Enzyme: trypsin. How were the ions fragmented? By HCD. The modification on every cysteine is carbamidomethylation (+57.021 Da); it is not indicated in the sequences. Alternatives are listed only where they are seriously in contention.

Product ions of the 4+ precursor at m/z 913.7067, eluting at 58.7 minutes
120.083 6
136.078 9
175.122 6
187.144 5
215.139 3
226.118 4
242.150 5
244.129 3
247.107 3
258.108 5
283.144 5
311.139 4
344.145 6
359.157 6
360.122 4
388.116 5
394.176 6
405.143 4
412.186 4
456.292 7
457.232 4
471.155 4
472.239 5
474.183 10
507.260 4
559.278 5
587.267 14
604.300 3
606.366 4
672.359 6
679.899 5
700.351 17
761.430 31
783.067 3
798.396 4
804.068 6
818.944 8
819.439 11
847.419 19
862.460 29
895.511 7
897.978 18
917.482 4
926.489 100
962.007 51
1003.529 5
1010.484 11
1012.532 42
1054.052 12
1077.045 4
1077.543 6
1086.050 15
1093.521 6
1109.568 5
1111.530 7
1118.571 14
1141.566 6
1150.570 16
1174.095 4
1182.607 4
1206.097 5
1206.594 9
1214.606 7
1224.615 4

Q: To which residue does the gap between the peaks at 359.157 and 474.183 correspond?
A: Gap: 115.026 | Match: aspartate (D) | Residue mass: 115.027

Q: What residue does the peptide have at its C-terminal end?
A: R, that is, arginine.

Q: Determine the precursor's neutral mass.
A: By the relation M = (m/z − 1.00728) × 4, M is 3650.798 Da.

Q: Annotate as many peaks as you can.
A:
  120.08 imm(F)
  136.08 imm(Y)
  175.12 y1
  187.14 int(TL-CO)
  215.14 int(TL)
  226.12 b2-H2O
  242.15 int(LQ)
  244.13 b2
  258.11 int(QE)
  283.14 int(FY-CO)
  311.14 int(FY)
  344.15 int(DDI)
  359.16 b3
  394.18 int(FYT-H2O)
  405.14 int(QEM(ox))
  412.19 int(FYT)
  456.29 y4
  457.23 int(DDIL)
  472.24 int(KDDI)
  474.18 b4
  587.27 b5
  604.30 b10-NH3^2
  606.37 y11^2
  672.36 a6
  679.90 y12^2
  700.35 b6
  761.43 y13^2
  818.94 y14^2
  819.44 y14^2 isotope
  847.42 b7
  862.46 y15^2
  895.51 y8-NH3
  897.98 y16^2
  917.48 y17-H2O^2
  926.49 y17^2
  962.01 y18^2
  1003.53 y19-H2O^2
  1010.48 b8
  1012.53 y19^2
  1054.05 y20-CH4SO^2
  1077.05 y20-H2O^2
  1077.54 y20-NH3^2
  1086.05 y20^2
  1093.52 b9-H2O
  1111.53 b9
  1118.57 y21-CH4SO^2
  1141.57 y21-H2O^2
  1150.57 y21^2
  1182.61 y22-CH4SO^2
  1206.10 y22-NH3^2
  1206.59 b10-H2O
  1214.61 y22^2
  1224.62 b10

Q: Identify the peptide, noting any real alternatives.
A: DKDDILFYTLQEM(ox)TAGASDYFSLVSVNRPALR
Est. probability: 99%

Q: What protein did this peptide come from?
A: Cadherin-related family member 5 (CDHR5, Q9HBB8), residues 155 to 186.

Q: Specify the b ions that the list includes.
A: b2, b3, b4, b5, b6, b7, b8, b9 and b10.

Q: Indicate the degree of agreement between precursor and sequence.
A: The calculated m/z comes out at 913.7054, for an error of +1.4 ppm.

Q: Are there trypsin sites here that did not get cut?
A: Missed after K2; count 1.